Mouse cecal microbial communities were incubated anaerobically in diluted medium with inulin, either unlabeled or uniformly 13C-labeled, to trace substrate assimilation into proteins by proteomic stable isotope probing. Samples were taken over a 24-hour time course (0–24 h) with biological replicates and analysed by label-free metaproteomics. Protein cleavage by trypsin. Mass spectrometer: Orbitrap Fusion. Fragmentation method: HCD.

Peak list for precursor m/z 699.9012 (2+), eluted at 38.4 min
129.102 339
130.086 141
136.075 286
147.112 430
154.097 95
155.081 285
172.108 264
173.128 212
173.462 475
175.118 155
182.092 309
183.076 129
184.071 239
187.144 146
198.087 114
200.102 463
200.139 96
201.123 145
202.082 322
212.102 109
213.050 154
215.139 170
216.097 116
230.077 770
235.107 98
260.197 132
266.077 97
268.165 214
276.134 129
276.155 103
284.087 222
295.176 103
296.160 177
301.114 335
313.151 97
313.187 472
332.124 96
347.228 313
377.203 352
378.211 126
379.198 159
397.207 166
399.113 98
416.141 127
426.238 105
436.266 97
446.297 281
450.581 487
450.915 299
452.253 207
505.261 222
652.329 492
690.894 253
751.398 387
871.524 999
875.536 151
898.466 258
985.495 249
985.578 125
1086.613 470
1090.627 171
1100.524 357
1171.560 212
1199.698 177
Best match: QAITNPNTIVSIK
Reliability: very high, 99%
Modified residues: none | Monoisotopic mass: 1397.7878 Da | Explained intensity: 38% | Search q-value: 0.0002
Marked peaks:
- y1, 147.11
- y2, 260.20
- y3, 347.23
- y4, 446.30
- y8, 871.52
- y8^2, 436.27
- y10, 1086.61
- y11, 1199.70
- b2, 200.10
- b3, 313.19
- y1-H2O, 129.10
- y1-NH3, 130.09
- b2-H2O, 182.09
- b2-NH3, 183.08
- b3-H2O, 295.18
- b3-NH3, 296.16
- b4-NH3, 397.21
- a2, 172.11
- p-H2O^2, 690.89
- int(TNP), 313.15
- int(ITNP), 426.24
Another precursor seems to contribute: NDADSFVFQTEK [z=2] - b2 230.08, y2 276.16, b3 301.11, y3 377.20, b4 416.14, y4 505.26, y5 652.33, y6 751.40, y7 898.47, y8 985.50, y9 1100.52, y10 1171.56